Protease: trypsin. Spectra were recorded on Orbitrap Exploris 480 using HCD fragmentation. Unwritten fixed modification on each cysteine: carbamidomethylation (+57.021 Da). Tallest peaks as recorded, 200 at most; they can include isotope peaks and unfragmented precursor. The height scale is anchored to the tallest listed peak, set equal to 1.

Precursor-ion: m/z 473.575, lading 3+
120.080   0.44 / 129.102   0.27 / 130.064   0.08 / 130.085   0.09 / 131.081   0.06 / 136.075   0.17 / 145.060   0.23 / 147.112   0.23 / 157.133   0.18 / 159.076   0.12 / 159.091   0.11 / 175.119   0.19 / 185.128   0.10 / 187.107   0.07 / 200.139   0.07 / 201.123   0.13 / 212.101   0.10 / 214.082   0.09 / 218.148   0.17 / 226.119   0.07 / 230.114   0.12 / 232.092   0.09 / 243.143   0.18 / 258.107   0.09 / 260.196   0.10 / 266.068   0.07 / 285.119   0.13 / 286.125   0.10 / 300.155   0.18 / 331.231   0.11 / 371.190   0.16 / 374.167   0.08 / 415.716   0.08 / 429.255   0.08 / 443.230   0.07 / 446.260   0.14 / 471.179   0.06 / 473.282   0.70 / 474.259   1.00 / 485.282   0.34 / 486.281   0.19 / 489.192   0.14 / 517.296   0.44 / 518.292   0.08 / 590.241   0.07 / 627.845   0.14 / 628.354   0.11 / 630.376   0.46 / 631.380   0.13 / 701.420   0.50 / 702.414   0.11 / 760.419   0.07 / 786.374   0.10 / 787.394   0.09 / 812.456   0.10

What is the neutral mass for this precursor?
1417.703 Da. Working: subtract the proton mass 1.00728 from the m/z, then multiply by 3.

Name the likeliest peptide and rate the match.
SGSAADTQAIADIAK (very strong, 99%)

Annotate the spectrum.
- y1-H2O, 129.102
- y1-NH3, 130.085
- internal-SA-CO, 131.081
- b2, 145.060
- y1, 147.112
- internal-AI-CO, 157.133
- internal-SA, 159.076
- internal-AI, 185.128
- y2-H2O, 200.139
- y2-NH3, 201.123
- internal-TQ-H2O, 212.101
- b3-H2O, 214.082
- y2, 218.148
- internal-TQ, 230.114
- b3, 232.092
- internal-AAD, 258.107
- b4-H2O, 285.119
- internal-IAD, 300.155
- y3, 331.231
- internal-AIAD, 371.190
- b5, 374.167
- y4, 446.260
- b6-H2O, 471.179
- b6, 489.192
- y5, 517.296
- b7, 590.241
- y6, 630.376
- y6 M+1, 631.380
- y7, 701.420
- y8-NH3, 812.456

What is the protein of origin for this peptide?
Proteasome subunit beta (pbs-1, Q966I8), residues 72 to 86.

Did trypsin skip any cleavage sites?
Zero.